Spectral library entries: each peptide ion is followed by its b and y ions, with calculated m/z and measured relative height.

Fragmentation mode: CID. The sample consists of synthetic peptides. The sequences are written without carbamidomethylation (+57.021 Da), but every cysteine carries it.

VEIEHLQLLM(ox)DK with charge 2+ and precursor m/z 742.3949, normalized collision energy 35
229.118:12 [b2]
262.140:26 [y2]
342.202:7 [b3]
361.198:9 [b6(2+)]
382.205:1 [y6(2+)]
409.175:29 [y3]
425.227:1 [b7(2+)]
471.245:7 [b4]
507.276:37 [y8(2+)]
522.259:30 [y4]
538.311:2 [b9(2+)]
571.797:19 [y9(2+)]
608.304:31 [b5]
611.829:6 [b10(2+)]
628.339:100 [y10(2+)]
635.343:35 [y5]
692.861:17 [y11(2+)]
721.388:51 [b6]
763.402:38 [y6]
849.446:37 [b7]
876.486:58 [y7]
962.531:42 [b8]
1013.545:66 [y8]
1075.615:44 [b9]
1142.587:34 [y9]
1222.650:37 [b10]
1255.672:16 [y10]
1337.677:28 [b11]
1384.714:1 [y11]

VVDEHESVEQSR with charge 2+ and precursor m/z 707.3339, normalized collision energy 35
199.144:1 [b2]
262.151:8 [y2]
314.171:8 [b3]
355.161:1 [b6(2+)]
390.210:25 [y3]
443.214:3 [b4]
486.231:35 [y8(2+)]
519.252:40 [y4]
550.752:29 [y9(2+)]
576.762:2 [b10(2+)]
580.273:50 [b5]
608.265:100 [y10(2+)]
618.321:20 [y5]
620.278:3 [b11(2+)]
657.800:25 [y11(2+)]
796.347:12 [b7]
834.395:90 [y7]
895.416:14 [b8]
971.454:51 [y8]
1024.458:16 [b9]
1100.497:9 [y9]
1152.517:7 [b10]
1215.524:27 [y10]
1239.549:5 [b11]
1314.592:1 [y11]

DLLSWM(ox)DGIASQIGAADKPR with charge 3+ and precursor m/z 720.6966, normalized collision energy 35
229.118:5 [b2]
258.150:1 [y4(2+)]
272.172:1 [y2]
329.188:1 [y6(2+)]
342.202:4 [b3]
400.267:1 [y3]
414.240:1 [y8(2+)]
429.234:3 [b4]
478.270:1 [y9(2+)]
515.294:1 [y4]
521.786:1 [y10(2+)]
557.304:2 [y11(2+)]
586.331:1 [y5]
613.846:1 [y12(2+)]
615.314:1 [b5]
642.357:4 [y13(2+)]
657.368:1 [y6]
699.870:8 [y14(2+)]
714.389:1 [y7]
762.349:1 [b6]
773.388:21 [y15(2+)]
827.473:1 [y8]
866.428:31 [y16(2+)]
909.944:100 [y17(2+)]
934.398:1 [b8]
955.532:1 [y9]
966.486:29 [y18(2+)]
993.485:1 [b19(2+)]
1023.028:1 [y19(2+)]
1042.564:1 [y10]
1047.482:1 [b9]
1113.601:1 [y11]
1118.519:1 [b10]
1205.551:1 [b11]
1283.707:1 [y13]
1333.609:1 [b12]
1398.734:1 [y14]
1446.693:1 [b13]
1574.752:1 [b15]
1645.789:1 [b16]

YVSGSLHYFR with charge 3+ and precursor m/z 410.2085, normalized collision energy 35
175.119:1 [y1]
243.129:1 [y3(2+)]
263.139:37 [b2]
311.658:2 [y4(2+)]
322.187:1 [y2]
350.171:5 [b3]
368.200:2 [y5(2+)]
372.687:1 [b7(2+)]
411.716:1 [y6(2+)]
440.227:9 [y7(2+)]
454.219:1 [b8(2+)]
483.743:100 [y8(2+)]
494.225:1 [b5]
527.753:1 [b9(2+)]
533.277:27 [y9(2+)]
607.309:1 [b6]
622.310:2 [y4]
735.394:1 [y5]
744.367:1 [b7]
822.426:1 [y6]
879.447:1 [y7]

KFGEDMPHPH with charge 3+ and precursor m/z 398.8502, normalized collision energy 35
127.068:1 [y2(2+)]
156.077:8 [y1]
167.100:1 [b3(2+)]
195.598:18 [y3(2+)]
244.124:50 [y4(2+)]
253.130:38 [y2]
276.171:2 [b2]
289.134:1 [b5(2+)]
309.644:84 [y5(2+)]
333.192:2 [b3]
367.158:10 [y6(2+)]
390.188:22 [y3]
403.181:1 [b7(2+)]
431.679:4 [y7(2+)]
460.190:18 [y8(2+)]
462.235:7 [b4]
471.711:11 [b8(2+)]
487.241:100 [y4]
520.237:2 [b9(2+)]
533.724:61 [y9(2+)]
577.262:85 [b5]
618.282:7 [y5]
708.302:14 [b6]
733.309:8 [y6]
805.355:1 [b7]
862.351:3 [y7]
919.373:3 [y8]
942.414:1 [b8]

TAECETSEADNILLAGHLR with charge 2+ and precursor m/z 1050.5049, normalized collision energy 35
425.262:10 [y3]
462.165:4 [b4]
482.283:49 [y4]
503.811:5 [y9(2+)]
553.320:72 [y5]
561.325:3 [y10(2+)]
591.208:12 [b5]
661.365:58 [y12(2+)]
666.405:73 [y6]
692.256:11 [b6]
755.405:8 [y14(2+)]
779.288:99 [b7]
779.489:99 [y7]
819.926:2 [y15(2+)]
892.573:22 [y8]
899.941:48 [y16(2+)]
906.907:6 [b17(2+)]
908.330:10 [b8]
963.449:7 [b18(2+)]
964.463:47 [y17(2+)]
979.367:15 [b9]
1006.616:100 [y9]
1094.394:19 [b10]
1121.643:40 [y10]
1192.680:64 [y11]
1208.437:8 [b11]
1321.521:56 [b12]
1321.722:56 [y12]
1408.754:29 [y13]
1434.605:13 [b13]
1509.802:26 [y14]
1547.689:9 [b14]
1618.726:10 [b15]
1638.845:7 [y15]
1798.875:2 [y16]
1812.807:1 [b17]
1925.891:11 [b18]
1927.918:5 [y17]

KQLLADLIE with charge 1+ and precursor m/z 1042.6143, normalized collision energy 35
370.245:2 [b3]
374.229:1 [y3]
483.329:5 [b4]
489.255:1 [y4]
554.366:9 [b5]
560.293:1 [y5]
669.393:19 [b6]
673.377:1 [y6]
782.477:34 [b7]
786.461:2 [y7]
895.561:100 [b8]
914.519:3 [y8]

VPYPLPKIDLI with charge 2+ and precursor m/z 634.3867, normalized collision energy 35
197.128:7 [b2]
245.186:6 [y2]
301.200:1 [y5(2+)]
349.726:1 [y6(2+)]
360.192:25 [b3]
360.213:25 [y3]
398.242:1 [b7(2+)]
406.268:3 [y7(2+)]
454.784:15 [b8(2+)]
454.794:15 [y8(2+)]
457.245:3 [b4]
473.297:2 [y4]
512.297:9 [b9(2+)]
536.326:55 [y9(2+)]
568.839:28 [b10(2+)]
570.329:25 [b5]
584.852:34 [y10(2+)]
601.392:2 [y5]
667.381:2 [b6]
698.445:27 [y6]
795.476:4 [b7]
811.529:7 [y7]
908.560:100 [b8]
908.582:100 [y8]
1023.587:10 [b9]
1071.645:19 [y9]
1136.671:7 [b10]
1168.698:1 [y10]

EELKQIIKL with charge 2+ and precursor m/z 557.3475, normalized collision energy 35
259.092:13 [b2]
260.197:69 [y2]
371.211:12 [b6(2+)]
371.763:12 [y6(2+)]
372.177:6 [b3]
373.281:19 [y3]
428.305:64 [y7(2+)]
486.365:12 [y4]
491.800:55 [b8(2+)]
492.826:23 [y8(2+)]
614.424:23 [y5]
628.330:7 [b5]
741.414:23 [b6]
742.519:26 [y6]
854.498:100 [b7]
855.603:59 [y7]
982.593:7 [b8]
984.645:3 [y8]

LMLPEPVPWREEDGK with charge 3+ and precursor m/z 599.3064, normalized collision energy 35
204.134:1 [y2]
245.132:12 [b2]
289.127:1 [y5(2+)]
319.161:1 [y3]
358.216:8 [b3]
367.177:1 [y6(2+)]
448.204:1 [y4]
455.269:1 [b4]
460.217:1 [y7(2+)]
508.743:1 [y8(2+)]
558.278:1 [y9(2+)]
577.246:1 [y5]
584.311:1 [b5]
606.804:2 [y10(2+)]
610.336:1 [b10(2+)]
671.325:1 [y11(2+)]
674.858:1 [b11(2+)]
681.364:1 [b6]
719.852:100 [y12(2+)]
733.348:1 [y6]
739.379:1 [b12(2+)]
776.394:43 [y13(2+)]
780.432:1 [b7]
796.893:2 [b13(2+)]
825.403:1 [b14(2+)]
841.914:3 [y14(2+)]
877.485:1 [b8]
919.427:1 [y7]
1016.480:1 [y8]
1063.564:1 [b9]
1212.601:1 [y10]
1348.708:1 [b11]